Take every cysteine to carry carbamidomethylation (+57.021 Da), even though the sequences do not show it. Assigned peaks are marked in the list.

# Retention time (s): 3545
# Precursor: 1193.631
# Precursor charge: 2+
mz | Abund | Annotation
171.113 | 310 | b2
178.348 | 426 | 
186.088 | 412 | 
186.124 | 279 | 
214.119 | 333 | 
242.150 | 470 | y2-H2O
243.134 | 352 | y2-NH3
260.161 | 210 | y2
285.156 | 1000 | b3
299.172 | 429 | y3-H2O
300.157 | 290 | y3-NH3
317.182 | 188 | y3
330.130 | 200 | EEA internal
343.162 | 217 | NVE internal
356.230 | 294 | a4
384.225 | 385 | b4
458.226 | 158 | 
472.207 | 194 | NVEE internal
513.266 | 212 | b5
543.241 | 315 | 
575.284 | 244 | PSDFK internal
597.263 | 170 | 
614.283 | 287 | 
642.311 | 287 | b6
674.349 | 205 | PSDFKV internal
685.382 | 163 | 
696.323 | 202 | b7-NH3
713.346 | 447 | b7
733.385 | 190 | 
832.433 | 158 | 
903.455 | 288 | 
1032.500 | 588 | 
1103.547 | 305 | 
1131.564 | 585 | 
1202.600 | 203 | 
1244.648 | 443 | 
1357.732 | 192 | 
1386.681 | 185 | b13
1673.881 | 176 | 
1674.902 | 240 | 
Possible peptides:
1) AVNVEEAPSDFKVTGAEVILGQI (prob. 90%)
Modified residues: none
Bond coverage: 9 of 22
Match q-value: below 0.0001
Residues the ladder does not order: A1-V2, P8-V13, T14-L20, Q22-I23

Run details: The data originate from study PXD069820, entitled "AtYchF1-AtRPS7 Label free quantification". Material from Arabidopsis thaliana was analysed. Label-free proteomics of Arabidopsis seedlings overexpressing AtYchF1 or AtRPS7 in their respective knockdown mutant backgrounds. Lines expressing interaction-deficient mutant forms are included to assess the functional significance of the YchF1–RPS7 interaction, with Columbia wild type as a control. Total protein from 11-day-old whole seedlings, chloroform-methanol precipitation, urea lysis, DTT/iodoacetamide, overnight tryptic digestion, C18 desalting; label-free LC-MS/MS on an Orbitrap Fusion Lumos. Sample conditions: material: whole seedlings; time: 11 days old. Cleaved with trypsin. Tandem mass spectra were obtained on Orbitrap Fusion Lumos by means of HCD fragmentation.